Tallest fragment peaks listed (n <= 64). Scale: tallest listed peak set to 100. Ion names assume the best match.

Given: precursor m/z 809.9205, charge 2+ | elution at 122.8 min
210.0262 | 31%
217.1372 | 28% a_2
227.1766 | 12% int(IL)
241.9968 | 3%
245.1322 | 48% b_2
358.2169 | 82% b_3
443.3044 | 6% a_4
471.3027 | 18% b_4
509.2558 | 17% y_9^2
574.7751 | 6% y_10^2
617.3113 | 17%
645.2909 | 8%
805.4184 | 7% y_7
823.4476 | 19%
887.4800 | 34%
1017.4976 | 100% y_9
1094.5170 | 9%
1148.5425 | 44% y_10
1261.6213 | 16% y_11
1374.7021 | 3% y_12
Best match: MILIMPDNSTAERK
Chance of being right: 0.90
Close rivals: none
Error: +2.8 ppm | Share of listed intensity explained: 76% | Bonds covered: 5 of 13 | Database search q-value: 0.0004 | From protein: Cysteine synthase (cysM, Q88MC0) | Position in protein: 91-104 | Taxon: Pseudomonas putida | Precursor neutral mass: 1617.826 Da

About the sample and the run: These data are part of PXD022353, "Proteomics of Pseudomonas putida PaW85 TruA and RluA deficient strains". The origin of the sample is Pseudomonas putida KT2440. Sample conditions: strain: PaW85 (KT2440 isogenic); material: whole cells; genotype: wild type; medium: M9 glucose + casamino acids; time: mid-log phase. Peptides were generated by digestion with trypsin. Source instrument: LTQ Orbitrap XL.